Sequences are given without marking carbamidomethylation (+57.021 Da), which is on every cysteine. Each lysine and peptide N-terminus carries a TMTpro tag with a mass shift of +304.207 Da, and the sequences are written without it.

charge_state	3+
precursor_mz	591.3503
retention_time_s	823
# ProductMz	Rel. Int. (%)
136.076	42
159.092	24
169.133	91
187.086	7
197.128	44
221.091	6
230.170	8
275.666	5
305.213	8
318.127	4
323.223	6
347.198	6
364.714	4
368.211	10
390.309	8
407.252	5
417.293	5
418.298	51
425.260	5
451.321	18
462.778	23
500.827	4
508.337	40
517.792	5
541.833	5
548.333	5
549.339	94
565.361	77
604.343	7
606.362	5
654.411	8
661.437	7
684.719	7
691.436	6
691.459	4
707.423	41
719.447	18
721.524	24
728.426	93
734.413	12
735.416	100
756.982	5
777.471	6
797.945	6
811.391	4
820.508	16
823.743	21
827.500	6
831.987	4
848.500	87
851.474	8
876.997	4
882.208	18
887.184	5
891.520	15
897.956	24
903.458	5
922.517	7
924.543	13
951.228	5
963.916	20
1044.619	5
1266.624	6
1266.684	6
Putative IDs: {"LMWIPVYGGK": "99%"}
PTMs: only the fixed ones
Calculated monoisotopic mass: 1771.0352 Da
Error: -3.4 ppm
Species: Homo sapiens
Precursor neutral mass: 1771.029 Da
Assignments: 136.076 = Imm-Y, 159.092 = Imm-W, 169.133 = int(PV-CO), 197.128 = int(PV), 221.091 = int(YG), 305.213 = tag ion, 318.127 = int(MW), 364.714 = y4++, 390.309 = a1, 418.298 = b1, 451.321 = y1, 462.778 = y6++, 508.337 = y2, 548.333 = y3-NH3, 549.339 = b2, 565.361 = y3, 707.423 = a3, 728.426 = y4, 735.416 = b3, 820.508 = a4, 827.500 = y5, 848.500 = b4, 924.543 = y6, 1044.619 = b6

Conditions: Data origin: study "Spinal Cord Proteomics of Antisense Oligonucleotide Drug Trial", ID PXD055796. The sample originates from Homo sapiens. Sample conditions: run type: fraction series; material: spinal cord tissue; extract: high-pH reversed-phase peptide fraction; fraction: 60. Digestion protease: trypsin. Instrument used: Orbitrap Astral. Fragmentation used: HCD.